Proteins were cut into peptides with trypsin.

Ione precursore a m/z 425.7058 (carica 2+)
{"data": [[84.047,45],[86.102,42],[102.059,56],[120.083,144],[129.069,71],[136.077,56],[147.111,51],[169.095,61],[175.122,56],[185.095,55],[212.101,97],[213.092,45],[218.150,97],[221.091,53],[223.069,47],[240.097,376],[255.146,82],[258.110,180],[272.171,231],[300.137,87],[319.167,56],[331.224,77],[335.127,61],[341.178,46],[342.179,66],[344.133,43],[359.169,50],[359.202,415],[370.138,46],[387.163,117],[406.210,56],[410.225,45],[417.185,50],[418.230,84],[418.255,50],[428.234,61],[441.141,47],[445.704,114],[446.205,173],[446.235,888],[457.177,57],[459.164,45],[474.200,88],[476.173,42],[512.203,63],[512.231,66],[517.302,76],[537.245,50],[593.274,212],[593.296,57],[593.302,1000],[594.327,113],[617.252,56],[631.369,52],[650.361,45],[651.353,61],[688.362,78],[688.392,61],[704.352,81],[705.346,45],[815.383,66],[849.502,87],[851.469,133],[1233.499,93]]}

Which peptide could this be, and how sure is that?
EQFSSPR, 0.95

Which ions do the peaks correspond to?
- 272.17: y2
- 359.20: y3
- 446.24: y4
- 593.30: y5
- 258.11: b2
- 255.15: y2-17
- 342.18: y3-17
- 240.10: b2-18
- 387.16: b3-18
- 474.20: b4-18

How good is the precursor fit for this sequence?
That is an error of -1.2 ppm, since the calculated m/z is 425.7063.

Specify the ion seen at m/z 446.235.
The peak at m/z 446.235 is y4: the last 4 residues (SSPR), charge 1+.